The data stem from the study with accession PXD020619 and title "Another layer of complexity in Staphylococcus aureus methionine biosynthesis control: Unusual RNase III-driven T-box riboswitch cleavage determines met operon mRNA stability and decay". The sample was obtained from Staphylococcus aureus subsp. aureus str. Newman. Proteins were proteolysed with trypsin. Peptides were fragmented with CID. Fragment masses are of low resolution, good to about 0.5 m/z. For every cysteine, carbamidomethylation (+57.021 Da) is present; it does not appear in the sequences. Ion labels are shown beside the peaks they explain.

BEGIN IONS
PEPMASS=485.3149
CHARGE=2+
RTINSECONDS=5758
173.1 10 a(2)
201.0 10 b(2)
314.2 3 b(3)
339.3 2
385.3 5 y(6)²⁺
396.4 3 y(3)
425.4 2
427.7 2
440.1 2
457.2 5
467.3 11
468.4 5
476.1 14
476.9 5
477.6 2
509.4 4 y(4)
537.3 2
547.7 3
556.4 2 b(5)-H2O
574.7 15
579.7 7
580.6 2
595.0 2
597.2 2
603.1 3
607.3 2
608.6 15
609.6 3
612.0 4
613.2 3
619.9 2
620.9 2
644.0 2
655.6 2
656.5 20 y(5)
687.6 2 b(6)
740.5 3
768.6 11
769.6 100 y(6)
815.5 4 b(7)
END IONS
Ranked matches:
- TVLFLIQK(+8) - almost certain, 99%
PTMs: a heavy SILAC label on K8
Formula: C41[13C]6H80N8[15N]2O11
Precursor mass error: +0.3 ppm
Bond coverage: 6 of 7
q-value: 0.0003
Neutral mass: 968.615 Da